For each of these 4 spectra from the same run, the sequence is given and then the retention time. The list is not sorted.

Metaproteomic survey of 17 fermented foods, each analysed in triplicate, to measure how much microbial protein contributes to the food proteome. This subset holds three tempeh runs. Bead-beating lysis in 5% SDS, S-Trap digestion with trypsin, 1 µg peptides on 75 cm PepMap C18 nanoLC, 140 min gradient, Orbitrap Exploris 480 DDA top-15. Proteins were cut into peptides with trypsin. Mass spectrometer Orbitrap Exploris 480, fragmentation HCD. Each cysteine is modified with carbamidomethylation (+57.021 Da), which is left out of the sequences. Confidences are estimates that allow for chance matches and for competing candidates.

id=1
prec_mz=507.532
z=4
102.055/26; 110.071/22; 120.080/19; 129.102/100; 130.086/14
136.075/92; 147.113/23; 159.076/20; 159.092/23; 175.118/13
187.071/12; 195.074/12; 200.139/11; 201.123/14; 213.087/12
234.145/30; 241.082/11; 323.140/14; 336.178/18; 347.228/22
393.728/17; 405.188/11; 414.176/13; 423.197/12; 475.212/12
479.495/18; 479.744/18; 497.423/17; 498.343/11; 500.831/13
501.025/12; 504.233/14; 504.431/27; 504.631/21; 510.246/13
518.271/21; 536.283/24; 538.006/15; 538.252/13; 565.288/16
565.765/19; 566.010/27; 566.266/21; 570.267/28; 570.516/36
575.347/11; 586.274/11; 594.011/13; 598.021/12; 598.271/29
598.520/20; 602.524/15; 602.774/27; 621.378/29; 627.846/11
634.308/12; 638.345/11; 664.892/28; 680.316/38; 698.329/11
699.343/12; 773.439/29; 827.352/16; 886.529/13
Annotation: y1 (147.113), y2 (234.145), y3 (347.228), y7 (773.439), y8 (886.529), y12(2+) (621.378), y13(2+) (664.892), b4 (423.197), b5 (536.283), b6 (699.343), b12(2+) (627.846), y1-H2O (129.102), y1-NH3 (130.086), b4-H2O (405.188), b5-H2O (518.271), a1 (102.055), a2 (201.123), imm(H) (110.071), imm(Y) (136.075)
Shortlist:
1. EVHGLYSGGIKLPTDIISK - near certain, 99%
RT: 76.1 min

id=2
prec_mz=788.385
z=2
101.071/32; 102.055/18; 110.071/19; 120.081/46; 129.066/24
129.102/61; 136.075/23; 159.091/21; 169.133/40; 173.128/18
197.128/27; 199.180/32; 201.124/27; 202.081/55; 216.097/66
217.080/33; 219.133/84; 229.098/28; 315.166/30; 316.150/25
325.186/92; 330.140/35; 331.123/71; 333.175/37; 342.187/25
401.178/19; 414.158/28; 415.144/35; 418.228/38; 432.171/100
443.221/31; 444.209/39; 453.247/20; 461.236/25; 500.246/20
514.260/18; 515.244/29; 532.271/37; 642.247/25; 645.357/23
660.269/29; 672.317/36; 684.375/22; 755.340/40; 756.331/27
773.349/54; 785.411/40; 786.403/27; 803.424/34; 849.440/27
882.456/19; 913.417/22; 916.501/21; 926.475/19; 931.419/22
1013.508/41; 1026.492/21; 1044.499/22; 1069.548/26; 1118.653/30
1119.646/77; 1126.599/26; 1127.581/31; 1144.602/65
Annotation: y2 (219.133), y3 (333.175), y5 (461.236), y6 (532.271), y7 (645.357), y9 (803.424), y10 (916.501), y12 (1144.602), b2 (216.097), b3 (331.123), b4 (432.171), b6 (660.269), b7 (773.349), b9 (931.419), b10 (1044.499), y2-H2O (201.124), y3-H2O (315.166), y3-NH3 (316.150), y5-H2O (443.221), y5-NH3 (444.209), y6-H2O (514.260), y6-NH3 (515.244), y9-H2O (785.411), y9-NH3 (786.403), y12-H2O (1126.599), y12-NH3 (1127.581), b4-H2O (414.158), b4-NH3 (415.144), b6-H2O (642.247), b7-H2O (755.340), b10-H2O (1026.492), int AG-CO (101.071), int AG (129.066), int NS (202.081), int DT (217.080), int PM (229.098), int GANS (330.140)
Shortlist:
1. TNDTPMIGTLAGANSL - near certain, 99%
RT: 96.5 min

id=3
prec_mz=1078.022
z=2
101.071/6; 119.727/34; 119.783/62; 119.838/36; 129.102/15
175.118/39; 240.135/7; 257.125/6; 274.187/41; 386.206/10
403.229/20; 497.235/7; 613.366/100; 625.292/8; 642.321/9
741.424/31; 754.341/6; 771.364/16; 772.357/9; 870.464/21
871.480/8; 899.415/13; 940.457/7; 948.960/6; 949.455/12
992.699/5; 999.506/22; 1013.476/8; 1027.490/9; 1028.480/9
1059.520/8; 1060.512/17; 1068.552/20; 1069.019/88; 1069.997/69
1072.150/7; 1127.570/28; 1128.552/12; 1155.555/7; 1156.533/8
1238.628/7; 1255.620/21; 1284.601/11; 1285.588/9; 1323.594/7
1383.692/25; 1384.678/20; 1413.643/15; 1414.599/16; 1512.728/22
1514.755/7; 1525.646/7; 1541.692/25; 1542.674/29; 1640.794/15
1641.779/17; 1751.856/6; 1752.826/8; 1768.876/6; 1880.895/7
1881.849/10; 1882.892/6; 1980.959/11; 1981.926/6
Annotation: y1 (175.118), y2 (274.187), y3 (403.229), y5 (613.366), y6 (741.424), y7 (870.464), y8 (999.506), y9 (1127.570), y10 (1255.620), y11 (1384.678), y13 (1641.779), y15(2+) (949.455), b3 (386.206), b5 (642.321), b6 (771.364), b8 (1028.480), b9 (1156.533), b10 (1285.588), b11 (1414.599), b12 (1542.674), b14 (1752.826), b15 (1881.849), y15-NH3 (1880.895), y15-H2O(2+) (940.457), b2-H2O (240.135), b4-NH3 (497.235), b5-NH3 (625.292), b6-NH3 (754.341), b12-NH3 (1525.646), precursor-H2O(2+) (1069.019), int QQ (257.125), imm(Q) (101.071)
Shortlist:
1. KEQQQEEQQEEQPLEVR - near certain, 99%
RT: 40.7 min

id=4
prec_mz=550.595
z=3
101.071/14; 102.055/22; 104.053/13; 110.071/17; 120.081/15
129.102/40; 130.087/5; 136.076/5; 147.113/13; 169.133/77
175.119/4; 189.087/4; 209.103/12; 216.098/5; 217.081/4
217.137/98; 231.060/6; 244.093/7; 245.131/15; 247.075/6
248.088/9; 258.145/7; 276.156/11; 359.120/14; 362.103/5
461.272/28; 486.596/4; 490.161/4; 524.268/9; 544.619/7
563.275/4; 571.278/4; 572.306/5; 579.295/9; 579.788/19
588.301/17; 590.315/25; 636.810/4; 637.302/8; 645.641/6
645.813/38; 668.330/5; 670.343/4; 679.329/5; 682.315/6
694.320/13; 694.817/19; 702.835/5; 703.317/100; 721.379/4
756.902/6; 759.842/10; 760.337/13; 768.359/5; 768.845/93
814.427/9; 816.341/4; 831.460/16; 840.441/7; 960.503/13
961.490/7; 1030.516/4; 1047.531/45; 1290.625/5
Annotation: y1 (147.113), y2 (276.156), y4 (461.272), y5 (590.315), y7 (831.460), y8 (960.503), y9 (1047.531), y9(2+) (524.268), y10(2+) (588.301), y11 (1290.625), y11(2+) (645.813), y13(2+) (768.845), b2 (245.131), y1-H2O (129.102), y1-NH3 (130.087), y2-H2O (258.145), y5-H2O (572.306), y7-NH3 (814.427), y9-NH3 (1030.516), y10-H2O(2+) (579.295), y10-NH3(2+) (579.788), y11-H2O(2+) (636.810), y11-NH3(2+) (637.302), y12-H2O(2+) (694.320), y12-NH3(2+) (694.817), y13-H2O(2+) (759.842), y13-NH3(2+) (760.337), a2 (217.137), int SE-CO (189.087), int QS (216.098), int SE (217.081), int DN[Deamidated] (231.060), int N[Deamidated]Q (244.093), int MD (247.075), int DN[Deamidated]Q (359.120), int MDN[Deamidated] (362.103), int MDN[Deamidated]Q (490.161), imm(Q) (101.071), imm(E) (102.055), imm(M) (104.053)
Shortlist:
1. IMDN[Deamidated]QSEQLEGKEK - very likely, 95%
RT: 40.0 min